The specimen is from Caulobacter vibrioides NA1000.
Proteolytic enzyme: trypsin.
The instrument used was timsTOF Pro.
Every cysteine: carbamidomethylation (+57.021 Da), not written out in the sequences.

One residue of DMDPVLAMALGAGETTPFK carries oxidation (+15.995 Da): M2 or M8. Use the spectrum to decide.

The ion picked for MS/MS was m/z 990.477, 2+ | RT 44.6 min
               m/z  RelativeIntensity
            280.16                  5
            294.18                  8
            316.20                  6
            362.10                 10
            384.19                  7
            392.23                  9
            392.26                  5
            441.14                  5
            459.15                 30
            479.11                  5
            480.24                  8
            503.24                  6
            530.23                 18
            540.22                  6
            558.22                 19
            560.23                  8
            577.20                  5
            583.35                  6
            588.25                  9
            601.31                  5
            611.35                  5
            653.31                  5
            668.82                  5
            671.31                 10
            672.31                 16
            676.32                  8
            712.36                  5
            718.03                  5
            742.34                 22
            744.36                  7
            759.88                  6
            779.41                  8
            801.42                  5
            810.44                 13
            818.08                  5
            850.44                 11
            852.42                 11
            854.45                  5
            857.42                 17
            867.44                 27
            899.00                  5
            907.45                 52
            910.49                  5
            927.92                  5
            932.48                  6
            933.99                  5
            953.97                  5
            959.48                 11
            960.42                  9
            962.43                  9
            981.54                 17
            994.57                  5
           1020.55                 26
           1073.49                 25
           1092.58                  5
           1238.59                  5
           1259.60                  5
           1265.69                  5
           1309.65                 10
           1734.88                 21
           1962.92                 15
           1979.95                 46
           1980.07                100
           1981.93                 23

The ions b4 at 459.15, b7 at 742.34 and y17^2+ at 867.44 fit M8 and not M2. The modification lies on M8, hence DMDPVLAM[Oxidation]ALGAGETTPFK.

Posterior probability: 99%
Labelled peaks: 907.45 -> y9; 1979.95 -> prec; 459.15 -> b4; 867.44 -> y17^2+; 1020.55 -> y10; 1073.49 -> b10; 742.34 -> b7; 558.22 -> b5; 530.23 -> a5; 850.44 -> y8; 1309.65 -> y13; 671.31 -> b6; 362.10 -> b3; 960.42 -> b9; 294.18 -> y2; 779.41 -> y7; 540.22 -> b5-18; 441.14 -> b4-18; 1238.59 -> y12; 801.42 -> y16-17^2+